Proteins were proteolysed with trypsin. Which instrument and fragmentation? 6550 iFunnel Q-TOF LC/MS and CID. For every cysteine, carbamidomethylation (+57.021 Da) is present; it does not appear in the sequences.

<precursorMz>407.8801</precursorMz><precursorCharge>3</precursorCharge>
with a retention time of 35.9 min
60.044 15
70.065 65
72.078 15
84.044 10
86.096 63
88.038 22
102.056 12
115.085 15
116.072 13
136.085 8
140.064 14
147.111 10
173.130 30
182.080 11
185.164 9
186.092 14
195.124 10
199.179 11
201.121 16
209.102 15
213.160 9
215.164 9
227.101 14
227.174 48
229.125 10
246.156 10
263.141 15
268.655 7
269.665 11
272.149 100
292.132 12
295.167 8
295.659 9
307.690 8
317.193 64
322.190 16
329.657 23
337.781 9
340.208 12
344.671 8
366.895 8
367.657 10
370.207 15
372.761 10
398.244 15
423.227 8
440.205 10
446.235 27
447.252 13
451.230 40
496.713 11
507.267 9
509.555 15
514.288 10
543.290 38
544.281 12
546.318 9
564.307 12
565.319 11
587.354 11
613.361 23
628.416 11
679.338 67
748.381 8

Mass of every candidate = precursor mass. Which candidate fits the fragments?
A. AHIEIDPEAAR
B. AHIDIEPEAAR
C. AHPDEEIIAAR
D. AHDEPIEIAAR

Answer A: AHIEIDPEAAR.

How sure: 0.99
Annotation: 246.156 (y2); 317.193 (y3); 446.235 (y4); 543.290 (y5); 272.149 (y5^2); 329.657 (y6^2); 507.267 (y9^2); 209.102 (b2); 322.190 (b3); 451.230 (b4); 564.307 (b5); 679.338 (b6); 229.125 (y2-17); 263.141 (y5-18^2); 227.101 (internal-PE); 70.065 (imm. P); 84.044 (imm. E-18); 86.096 (imm. L/I); 88.038 (imm. D); 102.056 (imm. E)